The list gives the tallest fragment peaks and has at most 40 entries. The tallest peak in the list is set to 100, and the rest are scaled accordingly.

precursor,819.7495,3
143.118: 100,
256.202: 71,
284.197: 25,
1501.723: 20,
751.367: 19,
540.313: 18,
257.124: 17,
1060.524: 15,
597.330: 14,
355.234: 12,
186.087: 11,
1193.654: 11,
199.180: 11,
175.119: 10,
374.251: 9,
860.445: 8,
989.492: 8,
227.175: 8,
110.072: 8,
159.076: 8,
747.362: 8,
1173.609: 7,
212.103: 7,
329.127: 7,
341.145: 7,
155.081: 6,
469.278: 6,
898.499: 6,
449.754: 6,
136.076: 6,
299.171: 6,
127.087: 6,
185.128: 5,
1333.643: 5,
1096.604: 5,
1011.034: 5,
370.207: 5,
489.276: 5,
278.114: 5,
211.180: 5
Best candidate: [Carbamidomethyl]-IIANALSSEPAC[Carbamidomethyl]LAEIEEDKAR (prob. 75%)
Observed mass: 2456.227 Da
Peaks accounted for: 175.12 is y1; 374.25 is y3; 489.28 is y4; 747.36 is y6; 860.45 is y7; 989.49 is y8; 1060.52 is y9; 1173.61 is y10; 1333.64 is y11; 1501.72 is y13; 751.37 is y13(2+); 284.20 is b2; 355.23 is b3; 469.28 is b4; 540.31 is b5; 143.12 is a1; 256.20 is a2; 185.13 is internal-IA; 186.09 is internal-AN; 257.12 is internal-ANA; 299.17 is internal-IAN; 329.13 is internal-PAC[Carbamidomethyl]; 370.21 is internal-IANA

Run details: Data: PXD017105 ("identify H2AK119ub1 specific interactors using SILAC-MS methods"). The sample comes from Homo sapiens. Recorded for this sample: strain: HEK293T; material: nuclear extract pull-down; extract: mononucleosome pull-down, in-gel digest; bait: H2AK119ub1 mononucleosome and unmodified H2A mononucleosome mixed. Protease for the digest: trypsin. Run on Q Exactive, fragmented with HCD.